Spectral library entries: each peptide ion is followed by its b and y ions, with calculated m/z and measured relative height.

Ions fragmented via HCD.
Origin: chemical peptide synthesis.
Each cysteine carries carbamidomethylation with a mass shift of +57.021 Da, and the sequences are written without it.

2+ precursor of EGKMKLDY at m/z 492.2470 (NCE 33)
182.081 ... 100 y1
187.071 ... 3 b2
297.108 ... 67 y2
315.166 ... 5 b3
344.197 ... 2 b6++
399.215 ... 12 y6++
401.710 ... 71 b7++
410.192 ... 27 y3
427.726 ... 35 y7++
446.207 ... 14 b4
538.287 ... 31 y4
574.302 ... 5 b5
687.386 ... 9 b6
797.423 ... 6 y6
802.413 ... 20 b7
854.444 ... 7 y7

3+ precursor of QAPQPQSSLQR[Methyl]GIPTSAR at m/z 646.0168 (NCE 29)
200.103 ... 4 b2
297.156 ... 3 b3
531.289 ... 2 y5
600.346 ... 2 y11++
643.862 ... 6 y12++
644.373 ... 2 y6
707.892 ... 2 y13++
756.418 ... 100 y14++
820.447 ... 4 y15++
868.974 ... 64 y16++
904.492 ... 1 y17++

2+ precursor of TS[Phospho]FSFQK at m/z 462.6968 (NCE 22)
147.113 ... 56 y1
269.053 ... 52 b2
275.171 ... 14 y2
328.674 ... 5 y5++
422.240 ... 21 y3
509.272 ... 88 y4
656.340 ... 100 y5
823.339 ... 38 y6

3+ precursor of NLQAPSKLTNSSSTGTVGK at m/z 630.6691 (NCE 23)
204.134 ... 2 y2
228.134 ... 30 b2
356.193 ... 24 b3
427.230 ... 19 b4
461.272 ... 2 y5
469.233 ... 1 y10++
477.274 ... 3 b9++
562.320 ... 3 y6
577.812 ... 3 b11++
649.352 ... 8 y7
683.862 ... 2 y14++
732.389 ... 89 y15++
736.384 ... 9 y8
767.907 ... 100 y16++
823.416 ... 42 y9
831.936 ... 94 y17++
852.494 ... 2 b8
937.458 ... 8 y10
953.541 ... 2 b9
1038.506 ... 2 y11

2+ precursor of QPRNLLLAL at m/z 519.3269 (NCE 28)
132.102 ... 36 y1
203.139 ... 82 y2
305.177 ... 14 b5++
316.223 ... 9 y3
361.719 ... 34 b6++
418.261 ... 37 b7++
453.780 ... 17 b8++
496.263 ... 1 b4
609.347 ... 21 b5
722.431 ... 99 b6
812.535 ... 1 y7
835.515 ... 100 b7
906.552 ... 34 b8
909.588 ... 2 y8

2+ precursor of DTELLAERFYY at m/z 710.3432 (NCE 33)
182.081 ... 17 y1
217.082 ... 18 b2
345.145 ... 11 y2
346.124 ... 48 b3
459.209 ... 23 b4
464.740 ... 4 b8++
572.293 ... 5 b5
648.314 ... 16 y4
777.357 ... 31 y5
848.394 ... 100 y6
928.473 ... 19 b8
961.478 ... 81 y7
1074.562 ... 27 y8
1075.542 ... 29 b9
1203.604 ... 8 y9
1238.605 ... 7 b10

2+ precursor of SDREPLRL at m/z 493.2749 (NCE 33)
132.102 ... 47 y1
203.066 ... 11 b2
288.203 ... 25 y2
359.167 ... 18 b3
392.245 ... 100 y6++
401.287 ... 30 y3
427.728 ... 28 b7++
488.210 ... 32 b4
498.340 ... 70 y4
627.382 ... 30 y5
698.347 ... 40 b6

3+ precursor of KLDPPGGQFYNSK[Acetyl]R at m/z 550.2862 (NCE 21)
175.119 ... 5 y1
242.186 ... 4 b2
273.653 ... 6 y4++
276.163 ... 2 b5++
304.674 ... 3 b6++
333.184 ... 5 b7++
345.224 ... 6 y2
355.185 ... 34 y5++
357.213 ... 35 b3
397.214 ... 22 b8++
428.719 ... 41 y6++
432.257 ... 35 y3
454.266 ... 7 b4
470.748 ... 58 b9++
492.749 ... 4 y7++
546.299 ... 100 y4
549.770 ... 5 y9++
551.319 ... 2 b5
552.280 ... 51 b10++
598.296 ... 6 y10++
608.340 ... 11 b6
609.301 ... 14 b11++
646.823 ... 45 y11++
652.817 ... 6 b12++
665.362 ... 14 b7
704.336 ... 6 y12++
709.363 ... 86 y5
737.870 ... 4 b13++
793.420 ... 81 b8
856.431 ... 47 y6
940.489 ... 46 b9
1103.552 ... 3 b10

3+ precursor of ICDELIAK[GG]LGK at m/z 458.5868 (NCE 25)
147.113 ... 4 y1
204.134 ... 14 y2
274.122 ... 7 b2
280.182 ... 2 y4++
315.700 ... 12 y5++
317.218 ... 23 y3
372.242 ... 10 y6++
389.149 ... 5 b3
518.192 ... 47 b4
550.819 ... 1 y9++
559.356 ... 32 y4
630.393 ... 100 y5
630.834 ... 15 y10++
631.276 ... 54 b5
743.477 ... 16 y6
744.360 ... 9 b6
815.397 ... 2 b7
856.561 ... 3 y7
1057.535 ... 1 b8

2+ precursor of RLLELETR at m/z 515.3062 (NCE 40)
175.119 ... 41 y1
270.192 ... 4 b2
276.167 ... 100 y2
383.277 ... 6 b3
405.209 ... 4 y3
512.319 ... 48 b4
518.293 ... 18 y4
625.403 ... 28 b5
647.336 ... 13 y5
754.446 ... 50 b6
760.420 ... 36 y6
855.493 ... 6 b7
873.504 ... 33 y7

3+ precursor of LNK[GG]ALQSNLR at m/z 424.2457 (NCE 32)
175.119 ... 17 y1
228.134 ... 13 b2
235.640 ... 5 b3++
288.203 ... 9 y2
327.700 ... 1 b5++
402.246 ... 16 y3
470.272 ... 9 b3
489.278 ... 100 y4
522.301 ... 3 y8++
541.309 ... 22 b4
617.337 ... 52 y5
654.393 ... 5 b5
730.421 ... 16 y6
801.458 ... 13 y7